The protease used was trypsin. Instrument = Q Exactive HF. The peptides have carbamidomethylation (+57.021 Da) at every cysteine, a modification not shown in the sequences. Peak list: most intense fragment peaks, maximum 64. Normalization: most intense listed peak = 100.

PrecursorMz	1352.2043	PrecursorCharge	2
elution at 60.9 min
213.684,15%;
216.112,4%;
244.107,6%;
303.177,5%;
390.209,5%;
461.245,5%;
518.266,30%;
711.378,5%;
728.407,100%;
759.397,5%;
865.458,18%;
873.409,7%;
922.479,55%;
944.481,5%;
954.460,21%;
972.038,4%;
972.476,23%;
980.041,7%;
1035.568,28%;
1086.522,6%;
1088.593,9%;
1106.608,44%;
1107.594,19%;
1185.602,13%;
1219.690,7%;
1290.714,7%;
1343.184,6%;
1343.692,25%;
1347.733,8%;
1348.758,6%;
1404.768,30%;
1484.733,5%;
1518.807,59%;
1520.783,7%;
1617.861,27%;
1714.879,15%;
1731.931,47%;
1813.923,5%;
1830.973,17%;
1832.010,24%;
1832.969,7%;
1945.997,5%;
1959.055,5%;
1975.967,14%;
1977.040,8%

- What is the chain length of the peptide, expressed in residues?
  28 amino acid residues.

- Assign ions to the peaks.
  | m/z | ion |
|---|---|
| 216.112 | int. GW-CO |
| 244.107 | int. GW |
| 303.177 | y3 |
| 390.209 | y4 |
| 461.245 | y5 |
| 518.266 | y6 |
| 711.378 | y8-NH3 |
| 728.407 | y8 |
| 865.458 | y9 |
| 873.409 | b8 |
| 922.479 | y10 |
| 944.481 | a9 |
| 954.460 | b9-H2O |
| 972.476 | b9 |
| 980.041 | y21²⁺ |
| 1035.568 | y11 |
| 1086.522 | b10 |
| 1088.593 | y12-H2O |
| 1106.608 | y12 |
| 1185.602 | b11 |
| 1219.690 | y13 |
| 1290.714 | y14 |
| 1343.184 | parent-H2O²⁺ |
| 1343.692 | parent-NH3²⁺ |
| 1347.733 | y15 |
| 1404.768 | y16 |
| 1484.733 | b15 |
| 1518.807 | y17 |
| 1617.861 | y18 |
| 1714.879 | y19-NH3 |
| 1731.931 | y19 |
| 1830.973 | y20 |
| 1959.055 | y21 |
| 1975.967 | b20 |

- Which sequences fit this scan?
  1. GLGWDTDKVNVNGGAIAIGHPIGASGAR (confident)

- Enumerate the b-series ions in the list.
  b8, b9, b10, b11, b15 and b20.

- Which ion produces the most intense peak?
  The peak at m/z 728.407 comes from y8, that is, the last 8 residues (PIGASGAR), charge 1+.

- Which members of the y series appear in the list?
  y3, y4, y5, y6, y8, y9, y10, y11, y12, y13, y14, y15, y16, y17, y18, y19, y20 and y21.

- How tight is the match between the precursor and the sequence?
  Theory gives m/z 1352.2017; the error is then +1.9 ppm.